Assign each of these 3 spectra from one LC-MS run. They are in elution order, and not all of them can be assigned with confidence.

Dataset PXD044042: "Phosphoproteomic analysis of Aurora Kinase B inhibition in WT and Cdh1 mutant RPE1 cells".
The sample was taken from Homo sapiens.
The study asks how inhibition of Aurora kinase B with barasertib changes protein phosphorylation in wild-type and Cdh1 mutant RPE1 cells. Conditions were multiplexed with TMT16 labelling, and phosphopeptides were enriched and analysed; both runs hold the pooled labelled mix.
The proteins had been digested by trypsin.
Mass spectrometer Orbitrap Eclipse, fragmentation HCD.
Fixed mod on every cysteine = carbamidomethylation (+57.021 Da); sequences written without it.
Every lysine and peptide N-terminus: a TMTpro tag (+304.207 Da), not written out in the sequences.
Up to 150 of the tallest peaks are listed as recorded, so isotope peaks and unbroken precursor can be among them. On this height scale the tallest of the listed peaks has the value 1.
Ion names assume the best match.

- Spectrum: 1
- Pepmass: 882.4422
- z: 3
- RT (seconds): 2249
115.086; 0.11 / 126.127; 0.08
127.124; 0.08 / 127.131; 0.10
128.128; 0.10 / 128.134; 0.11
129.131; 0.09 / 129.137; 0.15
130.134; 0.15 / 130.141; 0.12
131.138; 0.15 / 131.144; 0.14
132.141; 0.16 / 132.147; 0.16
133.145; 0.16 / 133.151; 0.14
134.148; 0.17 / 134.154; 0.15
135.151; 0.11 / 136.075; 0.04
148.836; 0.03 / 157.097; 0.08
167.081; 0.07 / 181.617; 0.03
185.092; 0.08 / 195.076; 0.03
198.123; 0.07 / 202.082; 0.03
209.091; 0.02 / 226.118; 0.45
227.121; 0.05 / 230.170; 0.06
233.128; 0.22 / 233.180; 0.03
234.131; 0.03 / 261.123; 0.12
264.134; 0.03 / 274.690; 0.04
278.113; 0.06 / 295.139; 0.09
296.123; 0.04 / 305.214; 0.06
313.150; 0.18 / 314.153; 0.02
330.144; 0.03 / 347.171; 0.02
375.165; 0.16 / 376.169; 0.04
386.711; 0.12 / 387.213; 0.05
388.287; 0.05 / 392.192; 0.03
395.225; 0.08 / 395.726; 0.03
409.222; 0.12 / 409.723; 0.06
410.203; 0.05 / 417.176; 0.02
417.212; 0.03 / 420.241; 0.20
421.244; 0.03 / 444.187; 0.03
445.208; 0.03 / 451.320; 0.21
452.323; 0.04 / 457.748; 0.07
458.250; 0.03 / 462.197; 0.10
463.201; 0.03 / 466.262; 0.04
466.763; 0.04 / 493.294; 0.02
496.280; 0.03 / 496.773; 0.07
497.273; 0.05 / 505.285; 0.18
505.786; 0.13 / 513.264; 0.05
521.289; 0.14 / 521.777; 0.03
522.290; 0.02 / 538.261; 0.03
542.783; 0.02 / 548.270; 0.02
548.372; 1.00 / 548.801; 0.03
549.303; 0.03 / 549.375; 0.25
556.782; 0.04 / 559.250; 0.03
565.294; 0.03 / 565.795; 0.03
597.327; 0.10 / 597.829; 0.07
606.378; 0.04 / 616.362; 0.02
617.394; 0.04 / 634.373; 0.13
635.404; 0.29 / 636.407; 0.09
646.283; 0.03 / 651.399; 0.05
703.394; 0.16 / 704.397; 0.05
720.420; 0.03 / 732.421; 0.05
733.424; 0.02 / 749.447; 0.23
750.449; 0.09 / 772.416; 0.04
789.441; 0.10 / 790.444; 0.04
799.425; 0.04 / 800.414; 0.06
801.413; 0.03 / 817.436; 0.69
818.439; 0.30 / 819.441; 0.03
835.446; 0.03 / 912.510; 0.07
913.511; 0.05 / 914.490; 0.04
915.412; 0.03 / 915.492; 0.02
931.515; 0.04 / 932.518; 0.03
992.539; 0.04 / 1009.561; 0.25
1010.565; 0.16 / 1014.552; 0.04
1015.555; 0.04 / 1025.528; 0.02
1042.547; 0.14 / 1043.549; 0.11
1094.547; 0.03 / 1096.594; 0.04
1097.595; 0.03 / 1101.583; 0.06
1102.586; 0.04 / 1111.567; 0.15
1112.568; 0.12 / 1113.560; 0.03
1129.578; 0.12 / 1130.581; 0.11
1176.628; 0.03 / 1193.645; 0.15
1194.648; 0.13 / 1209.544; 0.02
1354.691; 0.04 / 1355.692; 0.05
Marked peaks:
- y1, 451.320
- y2, 548.372
- y2++, 274.690
- y3, 635.404
- y4, 749.447
- y5, 912.510
- y6, 1009.561
- y6++, 505.285
- y7, 1096.594
- y7++, 548.801
- y8, 1193.645
- y8++, 597.327
- y12++, 817.436
- b1, 420.241
- b2, 521.289
- b3, 634.373
- b5, 915.412
- y3-H2O, 617.394
- y4-NH3, 732.421
- y6-NH3, 992.539
- y6-H2O++, 496.280
- y6-NH3++, 496.773
- y8-NH3, 1176.628
- b3-H2O, 616.362
- b4-H3PO4, 703.394
- b6-H3PO4, 914.490
- b7-H3PO4, 1042.547
- b8-H3PO4, 1129.578
- b8-H2O, 1209.544
- b10-H3PO4, 1354.691
- a2, 493.294
- a3, 606.378
- SP-CO internal, 157.097
- SP-H2O internal, 167.081
- SP internal, 185.092
- PQ-CO internal, 198.123
- NS internal, 202.082
- PQ internal, 226.118
- PY-CO internal, 233.128
- PY internal, 261.123
- YN internal, 278.113
- PQS-H2O internal, 295.139
- PQS internal, 313.150
- PYN internal, 375.165
- PQSP internal, 410.203
- PSPY internal, 445.208
- SPYN internal, 462.197
- PQSPQ internal, 538.261
- PSPYN internal, 559.250
- PSPYNS internal, 646.283
- imm Y, 136.075
- whole tag, 305.214
- reporter ion, 126.127
- reporter ion, 127.124
- reporter ion, 127.131
- reporter ion, 128.128
- reporter ion, 128.134
- reporter ion, 129.131
- reporter ion, 129.137
- reporter ion, 130.134
- reporter ion, 130.141
- reporter ion, 131.138
- reporter ion, 131.144
- reporter ion, 132.141
- reporter ion, 132.147
- reporter ion, 133.145
- reporter ion, 133.151
- reporter ion, 134.148
- reporter ion, 134.154
- reporter ion, 135.151
- PQ internal isotope, 227.121
- PY-CO internal isotope, 234.131
- PQS internal isotope, 314.153
- PYN internal isotope, 376.169
- b1 isotope, 421.244
- y1 isotope, 452.323
- SPYN internal isotope, 463.201
- y6-NH3++ isotope, 497.273
- y6++ isotope, 505.786
- b2 isotope, 522.290
- y7++ isotope, 549.303
- y2 isotope, 549.375
- y8++ isotope, 597.829
- y3 isotope, 636.407
- b4-H3PO4 isotope, 704.397
- y4-NH3 isotope, 733.424
- y4 isotope, 750.449
- y5 isotope, 913.511
- b6-H3PO4 isotope, 915.492
- y6 isotope, 1010.565
- b7-H3PO4 isotope, 1043.549
- y7 isotope, 1097.595
- b8-H3PO4 isotope, 1130.581
- y8 isotope, 1194.648
- b10-H3PO4 isotope, 1355.692
Candidate peptides:
* DTLS[Phospho]NPQSPQPSPYNSPK (98%)
Formula: C100[13C]14H180N25[15N]4O40P

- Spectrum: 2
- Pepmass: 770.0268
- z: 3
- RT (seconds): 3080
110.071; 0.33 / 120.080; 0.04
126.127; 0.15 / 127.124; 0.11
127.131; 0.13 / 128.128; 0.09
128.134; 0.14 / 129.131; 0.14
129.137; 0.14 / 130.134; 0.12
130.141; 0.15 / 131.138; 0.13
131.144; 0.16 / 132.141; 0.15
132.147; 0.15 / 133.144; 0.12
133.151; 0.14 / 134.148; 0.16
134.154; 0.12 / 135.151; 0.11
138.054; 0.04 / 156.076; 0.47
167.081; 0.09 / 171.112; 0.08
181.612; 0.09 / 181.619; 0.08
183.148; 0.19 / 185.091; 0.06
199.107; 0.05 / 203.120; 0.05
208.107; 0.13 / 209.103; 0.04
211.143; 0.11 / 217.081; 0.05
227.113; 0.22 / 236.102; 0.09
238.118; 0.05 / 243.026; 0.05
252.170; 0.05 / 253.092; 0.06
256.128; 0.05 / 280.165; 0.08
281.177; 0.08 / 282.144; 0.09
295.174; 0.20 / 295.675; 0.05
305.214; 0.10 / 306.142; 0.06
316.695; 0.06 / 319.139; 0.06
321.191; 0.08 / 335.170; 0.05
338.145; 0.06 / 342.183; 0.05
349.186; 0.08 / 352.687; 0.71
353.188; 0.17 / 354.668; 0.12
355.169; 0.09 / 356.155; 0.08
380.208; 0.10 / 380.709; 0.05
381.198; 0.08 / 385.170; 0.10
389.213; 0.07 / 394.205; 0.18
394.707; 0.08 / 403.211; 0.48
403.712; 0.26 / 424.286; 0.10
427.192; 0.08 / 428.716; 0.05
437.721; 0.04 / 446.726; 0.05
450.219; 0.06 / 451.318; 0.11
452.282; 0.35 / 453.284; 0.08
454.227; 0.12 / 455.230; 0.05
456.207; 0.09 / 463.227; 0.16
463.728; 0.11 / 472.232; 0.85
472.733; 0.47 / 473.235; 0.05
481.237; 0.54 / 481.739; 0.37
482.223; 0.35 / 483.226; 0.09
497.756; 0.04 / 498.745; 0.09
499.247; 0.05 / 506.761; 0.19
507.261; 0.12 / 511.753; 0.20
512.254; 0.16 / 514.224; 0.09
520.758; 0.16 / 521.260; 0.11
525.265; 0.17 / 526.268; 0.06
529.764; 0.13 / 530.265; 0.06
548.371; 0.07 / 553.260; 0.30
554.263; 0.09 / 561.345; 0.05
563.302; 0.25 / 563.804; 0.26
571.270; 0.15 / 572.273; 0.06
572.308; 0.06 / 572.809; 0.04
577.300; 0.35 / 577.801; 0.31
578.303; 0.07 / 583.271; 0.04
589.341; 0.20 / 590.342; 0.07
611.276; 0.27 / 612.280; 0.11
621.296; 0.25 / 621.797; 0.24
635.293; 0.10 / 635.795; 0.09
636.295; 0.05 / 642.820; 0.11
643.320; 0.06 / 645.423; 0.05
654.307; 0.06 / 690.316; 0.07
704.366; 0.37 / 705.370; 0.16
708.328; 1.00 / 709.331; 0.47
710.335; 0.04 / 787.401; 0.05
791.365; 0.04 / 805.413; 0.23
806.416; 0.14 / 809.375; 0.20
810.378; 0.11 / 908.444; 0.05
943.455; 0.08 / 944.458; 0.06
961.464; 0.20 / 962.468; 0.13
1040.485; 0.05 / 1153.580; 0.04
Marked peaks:
- y1, 156.076
- y2, 227.113
- y3, 356.155
- y4, 427.192
- y5, 514.224
- y6, 611.276
- y6++, 306.142
- y7, 708.328
- y7++, 354.668
- y8, 809.375
- y9, 908.444
- b1, 452.282
- b2, 589.341
- b2++, 295.174
- b3, 704.366
- b3++, 352.687
- b4, 805.413
- b4++, 403.211
- b5++, 446.726
- b8++, 635.293
- y2-H2O, 209.103
- y3-H2O, 338.145
- y7-H2O, 690.316
- y8-H2O, 791.365
- b4-H2O, 787.401
- b4-H2O++, 394.205
- b5-H2O++, 437.721
- b6-H3PO4, 961.464
- b6-H3PO4++, 481.237
- b7-H3PO4++, 529.764
- a1, 424.286
- a2, 561.345
- PS-H2O internal, 167.081
- TP-CO internal, 171.112
- PL-CO internal, 183.148
- PS internal, 185.091
- TP internal, 199.107
- PL internal, 211.143
- DT internal, 217.081
- PSA-H2O internal, 238.118
- HD internal, 253.092
- PSA internal, 256.128
- PPS internal, 282.144
- PLM internal, 342.183
- PSAE internal, 385.170
- PSAEA internal, 456.207
- PPSAE internal, 482.223
- PPSAEA internal, 553.260
- imm H, 110.071
- imm F, 120.080
- whole tag, 305.214
- reporter ion, 126.127
- reporter ion, 127.124
- reporter ion, 127.131
- reporter ion, 128.128
- reporter ion, 128.134
- reporter ion, 129.131
- reporter ion, 129.137
- reporter ion, 130.134
- reporter ion, 130.141
- reporter ion, 131.138
- reporter ion, 131.144
- reporter ion, 132.141
- reporter ion, 132.147
- reporter ion, 133.144
- reporter ion, 133.151
- reporter ion, 134.148
- reporter ion, 134.154
- reporter ion, 135.151
- b2++ isotope, 295.675
- b3++ isotope, 353.188
- y7++ isotope, 355.169
- b4-H2O++ isotope, 394.707
- b4++ isotope, 403.712
- b1 isotope, 453.284
- b6-H3PO4++ isotope, 481.739
- PPSAE internal isotope, 483.226
- b7-H3PO4++ isotope, 530.265
- PPSAEA internal isotope, 554.263
- b2 isotope, 590.342
- y6 isotope, 612.280
- b8++ isotope, 635.795
- b8++ 2nd isotope, 636.295
- b3 isotope, 705.370
- y7 isotope, 709.331
- y7 2nd isotope, 710.335
- b4 isotope, 806.416
- y8 isotope, 810.378
- b6-H3PO4 isotope, 962.468
Candidate peptides:
* FHDTSS[Phospho]PLMVTPPSAEAH (80%)
* FHDTS[Phospho]SPLMVTPPSAEAH (20%)
Too few site-determining ions to place the modification firmly.

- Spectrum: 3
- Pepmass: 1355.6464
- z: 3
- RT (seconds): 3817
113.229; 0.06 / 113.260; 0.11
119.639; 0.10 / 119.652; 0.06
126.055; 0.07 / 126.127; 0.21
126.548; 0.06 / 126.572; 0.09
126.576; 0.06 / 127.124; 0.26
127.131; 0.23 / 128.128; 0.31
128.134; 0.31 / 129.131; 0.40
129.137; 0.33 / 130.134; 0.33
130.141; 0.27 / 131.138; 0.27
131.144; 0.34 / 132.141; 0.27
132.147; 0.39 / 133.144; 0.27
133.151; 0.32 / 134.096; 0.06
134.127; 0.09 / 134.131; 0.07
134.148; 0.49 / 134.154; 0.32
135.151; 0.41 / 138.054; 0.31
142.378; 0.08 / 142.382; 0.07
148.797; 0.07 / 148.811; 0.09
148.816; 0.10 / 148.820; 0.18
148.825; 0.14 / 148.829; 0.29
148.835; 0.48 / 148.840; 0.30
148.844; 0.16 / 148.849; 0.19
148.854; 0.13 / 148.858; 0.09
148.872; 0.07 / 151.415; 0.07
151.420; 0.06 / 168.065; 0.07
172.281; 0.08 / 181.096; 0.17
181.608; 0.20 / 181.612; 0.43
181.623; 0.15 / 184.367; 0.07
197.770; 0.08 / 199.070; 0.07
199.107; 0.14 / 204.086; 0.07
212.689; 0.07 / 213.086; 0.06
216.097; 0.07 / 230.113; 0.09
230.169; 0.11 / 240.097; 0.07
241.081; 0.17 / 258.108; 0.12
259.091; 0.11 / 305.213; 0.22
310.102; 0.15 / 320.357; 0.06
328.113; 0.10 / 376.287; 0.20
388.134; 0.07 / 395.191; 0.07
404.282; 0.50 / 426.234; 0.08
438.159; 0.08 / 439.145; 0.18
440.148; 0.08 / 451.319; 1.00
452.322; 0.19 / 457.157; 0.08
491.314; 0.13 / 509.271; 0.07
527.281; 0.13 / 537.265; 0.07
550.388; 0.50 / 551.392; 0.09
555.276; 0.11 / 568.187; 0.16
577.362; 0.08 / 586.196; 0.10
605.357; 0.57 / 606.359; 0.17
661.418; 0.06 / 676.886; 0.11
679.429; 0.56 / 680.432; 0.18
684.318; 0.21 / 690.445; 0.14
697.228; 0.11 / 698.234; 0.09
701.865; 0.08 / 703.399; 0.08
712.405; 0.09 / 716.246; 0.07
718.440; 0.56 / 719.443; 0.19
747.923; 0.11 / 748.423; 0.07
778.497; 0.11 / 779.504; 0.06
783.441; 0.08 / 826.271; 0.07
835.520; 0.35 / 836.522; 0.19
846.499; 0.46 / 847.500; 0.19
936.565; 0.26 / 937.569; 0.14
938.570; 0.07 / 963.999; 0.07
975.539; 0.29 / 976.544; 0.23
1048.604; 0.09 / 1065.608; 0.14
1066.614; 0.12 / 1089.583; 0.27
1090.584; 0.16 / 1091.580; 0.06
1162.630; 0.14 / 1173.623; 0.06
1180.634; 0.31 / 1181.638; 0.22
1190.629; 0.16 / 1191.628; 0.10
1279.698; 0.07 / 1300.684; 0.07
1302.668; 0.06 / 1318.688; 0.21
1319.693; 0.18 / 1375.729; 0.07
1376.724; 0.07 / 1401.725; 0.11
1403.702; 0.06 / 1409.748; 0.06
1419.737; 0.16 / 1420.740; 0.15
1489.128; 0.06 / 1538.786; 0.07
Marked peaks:
- y1, 451.319
- y2, 550.388
- y3, 679.429
- y4, 778.497
- y5, 835.520
- y6, 936.565
- y7, 1065.608
- y8, 1180.634
- y9, 1279.698
- b1, 404.282
- b2, 491.314
- b3, 605.357
- b4, 718.440
- b5, 846.499
- b6, 975.539
- b7, 1089.583
- b8, 1190.629
- b9, 1318.688
- b10, 1419.737
- y3-H2O, 661.418
- y8-H2O, 1162.630
- b9-H2O, 1300.684
- b10-H2O, 1401.725
- a1, 376.287
- a3, 577.362
- a4, 690.445
- TP-H2O internal, 181.096
- TP internal, 199.107
- NT internal, 216.097
- TQ internal, 230.113
- QE-H2O internal, 240.097
- EE-H2O internal, 241.081
- QE internal, 258.108
- EE internal, 259.091
- EEE internal, 388.134
- PTVQ internal, 426.234
- PTVQE internal, 555.276
- PTVQEE internal, 684.318
- whole tag, 305.213
- reporter ion, 126.127
- reporter ion, 127.124
- reporter ion, 127.131
- reporter ion, 128.128
- reporter ion, 128.134
- reporter ion, 129.131
- reporter ion, 129.137
- reporter ion, 130.134
- reporter ion, 130.141
- reporter ion, 131.138
- reporter ion, 131.144
- reporter ion, 132.141
- reporter ion, 132.147
- reporter ion, 133.144
- reporter ion, 133.151
- reporter ion, 134.148
- reporter ion, 134.154
- reporter ion, 135.151
- y1 isotope, 452.322
- y2 isotope, 551.392
- b3 isotope, 606.359
- y3 isotope, 680.432
- b4 isotope, 719.443
- y4 isotope, 779.504
- y5 isotope, 836.522
- b5 isotope, 847.500
- y6 isotope, 937.569
- y6 2nd isotope, 938.570
- b6 isotope, 976.544
- y7 isotope, 1066.614
- b7 isotope, 1090.584
- b7 2nd isotope, 1091.580
- y8 isotope, 1181.638
- b8 isotope, 1191.628
- b9 isotope, 1319.693
- b10 isotope, 1420.740
Candidate peptides:
* VSNIQENTQTPTVQEES[Phospho]EEEEVDETGVEVK (55%)
* VSNIQENTQTPT[Phospho]VQEESEEEEVDETGVEVK (35%)
* VSNIQENTQT[Phospho]PTVQEESEEEEVDETGVEVK (5%)
Too few site-determining ions to place the modification firmly.